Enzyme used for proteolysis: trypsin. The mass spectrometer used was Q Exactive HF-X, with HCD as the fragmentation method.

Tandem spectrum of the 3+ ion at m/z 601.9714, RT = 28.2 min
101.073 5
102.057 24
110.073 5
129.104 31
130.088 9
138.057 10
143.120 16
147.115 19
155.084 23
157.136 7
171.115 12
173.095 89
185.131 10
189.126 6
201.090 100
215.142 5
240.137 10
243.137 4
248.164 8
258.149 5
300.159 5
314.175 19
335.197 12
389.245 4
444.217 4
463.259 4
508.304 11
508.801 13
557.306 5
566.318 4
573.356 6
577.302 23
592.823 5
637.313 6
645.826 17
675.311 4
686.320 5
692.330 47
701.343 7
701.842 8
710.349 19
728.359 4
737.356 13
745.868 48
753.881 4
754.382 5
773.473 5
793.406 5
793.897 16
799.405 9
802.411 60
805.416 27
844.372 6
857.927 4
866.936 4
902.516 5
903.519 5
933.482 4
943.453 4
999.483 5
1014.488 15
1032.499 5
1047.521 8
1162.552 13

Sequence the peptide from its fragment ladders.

A precursor at m/z 601.9714 with charge 3+ means a neutral mass of 1802.892 Da.

Here is the y series, read from the C-terminus and starting from water plus a proton (19.018):
y1 147.115: +128.097 = K
y2 248.164: +101.049 = T
y3 335.197: +87.033 = S
y4 463.259: +128.062 = Q
y5 577.302: +114.043 = N
y6 692.330: +115.028 = D
y7 805.416: +113.086 = L/I
y8 933.482: +128.066 = Q
y9 1047.521: +114.039 = N
y10 1162.552: +115.031 = D
End of the y ladder to MH+: 641.35 = a gap of unknown composition

b ladder from the N-terminus, baseline proton = 1.007:
b2 201.090: +200.083 = perhaps A + E (order unknown)
b3 314.175: +113.085 = L/I
b(n) 999.483: +685.308 = a gap of unknown composition

Between the cleavages of b 314.175 and y 1162.552, by the precursor mass: 328.18 = a gap of unknown composition

Result: (200.083 Da)L(328.18 Da)DNQLDNQSTK, incomplete where a mass is shown. L is written for L/I.

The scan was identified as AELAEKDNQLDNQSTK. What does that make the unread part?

AE accounts for the 200.083 gap (calc. 200.080).
AEK accounts for the 328.18 gap (calc. 328.175).
The whole peptide comes to 1802.865 Da, against 1802.892 measured.

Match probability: 99%
Peak identities: b2 at 201.090, a2 at 173.095, y14 2+ at 802.411, y13 2+ at 745.868, y6 at 692.330, y1-H2O at 129.104, y7 at 805.416, imm(E) at 102.057, y5 at 577.302, b3 at 314.175, y12 2+ at 710.349, y1 at 147.115, y11 2+ at 645.826, y14-NH3 2+ at 793.897, y10 at 1162.552, y13-NH3 2+ at 737.356, y3 at 335.197, internal-LA at 185.131, internal-EK-H2O at 240.137, y1-NH3 at 130.088, y2 at 248.164, y12-NH3 2+ at 701.842, y9 at 1047.521, y12-H2O 2+ at 701.343, internal-LA-CO at 157.136, y11-NH3 2+ at 637.313, imm(Q) at 101.073, internal-EK at 258.149, internal-EL-CO at 215.142, b9 at 999.483, y14-H2O 2+ at 793.406, internal-EL at 243.137, y4 at 463.259, y15-H2O 2+ at 857.927, internal-AEKD at 444.217, y15 2+ at 866.936, y8 at 933.482